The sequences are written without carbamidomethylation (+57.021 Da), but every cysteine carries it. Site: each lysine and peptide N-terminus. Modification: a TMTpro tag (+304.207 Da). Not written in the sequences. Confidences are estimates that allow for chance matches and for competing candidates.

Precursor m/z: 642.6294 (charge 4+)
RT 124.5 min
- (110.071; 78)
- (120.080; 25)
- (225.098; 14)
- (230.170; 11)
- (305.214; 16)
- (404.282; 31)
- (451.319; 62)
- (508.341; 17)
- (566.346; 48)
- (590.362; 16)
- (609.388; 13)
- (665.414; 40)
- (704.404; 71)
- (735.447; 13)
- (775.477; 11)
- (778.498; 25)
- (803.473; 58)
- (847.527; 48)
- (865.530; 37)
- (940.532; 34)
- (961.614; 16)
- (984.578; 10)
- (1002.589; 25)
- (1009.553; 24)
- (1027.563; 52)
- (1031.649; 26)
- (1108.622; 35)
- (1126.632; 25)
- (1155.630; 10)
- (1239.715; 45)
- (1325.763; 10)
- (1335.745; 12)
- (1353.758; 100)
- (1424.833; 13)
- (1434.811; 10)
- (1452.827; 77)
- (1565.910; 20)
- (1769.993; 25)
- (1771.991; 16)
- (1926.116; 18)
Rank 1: VWNVHSVLNVLHSLVDK
Reliability: high, 99%
Mods: only the fixed ones
Molecular formula: C106[13C]14H193N27[15N]4O30
Mass error: +0.2 ppm
Protein match: Eukaryotic translation initiation factor 3 subunit L (Eif3l, Q8QZY1)
Position in protein: 221-237
Organism: Mus musculus
Observed mass: 2566.488 Da
Peaks accounted for: 1353.758 b9; 110.071 immonium H; 1452.827 b10; 704.404 b3; 451.319 y1; 803.473 b4; 1027.563 b6; 566.346 y2; 847.527 y5-H2O; 1239.715 b8; 665.414 y3; 865.530 y5; 1108.622 b7-H2O; 940.532 b5; 404.282 b1; 1002.589 y6; 778.498 y4; 1126.632 b7; 1009.553 b6-H2O; 1565.910 b11; 305.214 intact tag; 1771.991 b13-H2O; 590.362 b2; 225.098 int(HS); 1424.833 y10-NH3; 1335.745 b9-H2O; 775.477 a4; 984.578 y6-H2O; 1434.811 b10-H2O; 1325.763 a9

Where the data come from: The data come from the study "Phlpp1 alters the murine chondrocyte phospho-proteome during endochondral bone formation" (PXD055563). Sample from Mus musculus. Recorded for this sample: material: chondrocytes; extract: total protein (unenriched); fraction: 11. For digestion, trypsin was used. The spectra were recorded on Orbitrap Fusion Lumos.